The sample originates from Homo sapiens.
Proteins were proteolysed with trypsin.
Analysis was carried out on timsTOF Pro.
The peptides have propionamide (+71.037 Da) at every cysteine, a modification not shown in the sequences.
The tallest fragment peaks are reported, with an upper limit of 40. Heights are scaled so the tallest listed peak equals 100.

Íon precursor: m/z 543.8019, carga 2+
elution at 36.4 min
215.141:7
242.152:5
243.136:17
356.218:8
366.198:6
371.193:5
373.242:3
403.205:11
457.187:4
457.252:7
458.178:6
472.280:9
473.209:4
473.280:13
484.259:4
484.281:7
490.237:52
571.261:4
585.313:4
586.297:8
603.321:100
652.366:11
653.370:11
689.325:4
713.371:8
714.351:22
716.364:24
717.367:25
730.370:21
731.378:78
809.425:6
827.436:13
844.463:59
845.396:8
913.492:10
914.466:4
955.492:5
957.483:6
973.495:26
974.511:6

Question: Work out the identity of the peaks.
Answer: 603.321 = y5 | 731.378 = y6 | 844.463 = y7 | 490.237 = y4 | 973.495 = y8 | 714.351 = y6-17 | 243.136 = b2 | 827.436 = y7-17 | 403.205 = y3 | 356.218 = b3 | 713.371 = y6-18 | 586.297 = y5-17 | 215.141 = a2 | 484.281 = b4 | 366.198 = y6^2 | 371.193 = int ELQ | 955.492 = y8-18 | 242.152 = int LQ | 585.313 = y5-18 | 473.209 = y4-17

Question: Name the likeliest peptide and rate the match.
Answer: LELQISNNR
ID confidence: high